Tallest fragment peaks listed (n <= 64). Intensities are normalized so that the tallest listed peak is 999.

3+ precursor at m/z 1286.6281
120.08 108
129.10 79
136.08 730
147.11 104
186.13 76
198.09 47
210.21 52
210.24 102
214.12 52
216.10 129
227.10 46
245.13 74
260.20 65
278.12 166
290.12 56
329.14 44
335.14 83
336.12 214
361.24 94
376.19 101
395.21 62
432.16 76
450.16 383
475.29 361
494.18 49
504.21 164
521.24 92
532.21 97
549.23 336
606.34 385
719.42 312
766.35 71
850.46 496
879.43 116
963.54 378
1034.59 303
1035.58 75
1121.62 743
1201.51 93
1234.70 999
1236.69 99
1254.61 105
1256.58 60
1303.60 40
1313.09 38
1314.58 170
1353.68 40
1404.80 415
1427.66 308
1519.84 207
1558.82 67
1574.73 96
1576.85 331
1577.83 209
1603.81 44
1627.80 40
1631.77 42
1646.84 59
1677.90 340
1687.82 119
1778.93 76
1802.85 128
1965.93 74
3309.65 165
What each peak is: 147.11 = y1; 260.20 = y2; 361.24 = y3; 475.29 = y4; 606.34 = y5; 719.42 = y6; 850.46 = y7; 963.54 = y8; 1034.59 = y9; 1121.62 = y10; 1234.70 = y11; 1404.80 = y13; 1519.84 = y14; 1576.85 = y15; 1677.90 = y16; 1778.93 = y17; 3309.65 = y31; 336.12 = b3; 450.16 = b4; 549.23 = b5; 1201.51 = b12; 1314.58 = b13; 1427.66 = b14; 1574.73 = b15; 1687.82 = b16; 1802.85 = b17; 1965.93 = b18; 129.10 = y1-H2O; 1558.82 = y15-H2O; 1646.84 = y31-NH3++; 432.16 = b4-H2O; 532.21 = b5-NH3; 1303.60 = b25-H2O++; 521.24 = a5; 186.13 = internal NV-CO; 198.09 = internal QS-H2O; 214.12 = internal NV; 216.10 = internal QS; 245.13 = internal IM; 278.12 = internal YN; 335.14 = internal GYN; 376.19 = internal FLD; 395.21 = internal SGHL; 120.08 = F immonium; 136.08 = Y immonium
Match: DGYNVGGEQSGHLIFLDYNTTGDGLLSAIMLMNTLK - firm
Modifications: none; Calculated monoisotopic mass: 3856.8652 Da; Matched intensity: 87%; Bond coverage: 26 of 35; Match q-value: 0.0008; From protein: Phosphoglucosamine mutase (glmM, O34824); Position in protein: 318-353; Precursor neutral mass: 3856.862 Da; Stretches of unproven order: D1-Y3, G6-H12, G24-L25

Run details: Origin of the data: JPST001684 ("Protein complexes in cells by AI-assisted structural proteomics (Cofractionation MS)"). Sampled organism(s): Bacillus subtilis subsp. subtilis str. 168. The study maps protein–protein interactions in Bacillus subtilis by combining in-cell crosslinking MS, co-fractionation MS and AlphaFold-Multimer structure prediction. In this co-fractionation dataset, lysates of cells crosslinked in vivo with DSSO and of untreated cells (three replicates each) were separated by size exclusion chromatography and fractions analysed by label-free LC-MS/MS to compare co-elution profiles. Sample details: strain: 168. Proteins were proteolysed with trypsin. Spectrometer: Q Exactive.